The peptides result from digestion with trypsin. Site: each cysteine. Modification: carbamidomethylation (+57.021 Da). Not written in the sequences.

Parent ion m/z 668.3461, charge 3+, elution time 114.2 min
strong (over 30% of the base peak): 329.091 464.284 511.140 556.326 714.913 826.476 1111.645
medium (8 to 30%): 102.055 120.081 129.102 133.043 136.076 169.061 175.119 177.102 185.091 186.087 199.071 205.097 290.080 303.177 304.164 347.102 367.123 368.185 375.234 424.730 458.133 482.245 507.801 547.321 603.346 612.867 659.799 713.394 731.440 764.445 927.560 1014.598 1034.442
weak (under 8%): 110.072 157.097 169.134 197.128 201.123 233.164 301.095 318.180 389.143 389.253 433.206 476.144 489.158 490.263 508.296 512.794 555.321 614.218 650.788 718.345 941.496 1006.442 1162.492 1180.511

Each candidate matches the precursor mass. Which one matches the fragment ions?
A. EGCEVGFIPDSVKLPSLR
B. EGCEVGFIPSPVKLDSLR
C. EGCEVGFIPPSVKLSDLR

Answer: B, EGCEVGFIPSPVKLDSLR.

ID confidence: 0.99
Peak labels: 175.119 is y1 | 375.234 is y3 | 490.263 is y4 | 603.346 is y5 | 731.440 is y6 | 927.560 is y8 | 464.284 is y8²⁺ | 1014.598 is y9 | 507.801 is y9²⁺ | 1111.645 is y10 | 556.326 is y10²⁺ | 612.867 is y11²⁺ | 714.913 is y13²⁺ | 764.445 is y14²⁺ | 347.102 is b3 | 476.144 is b4 | 547.321 is y10-H2O²⁺ | 169.061 is b2-H2O | 329.091 is b3-H2O | 458.133 is b4-H2O | 614.218 is b6-H2O | 102.055 is a1 | 129.102 is int. VG-CO | 157.097 is int. VG | 169.134 is int. PV-CO | 177.102 is int. GF-CO | 185.091 is int. PS | 197.128 is int. PV | 201.123 is int. SL | 205.097 is int. GF | 290.080 is int. CE | 304.164 is int. VGF | 318.180 is int. GFI | 433.206 is int. EVGF | 120.081 is imm. F | 133.043 is imm. C(cam)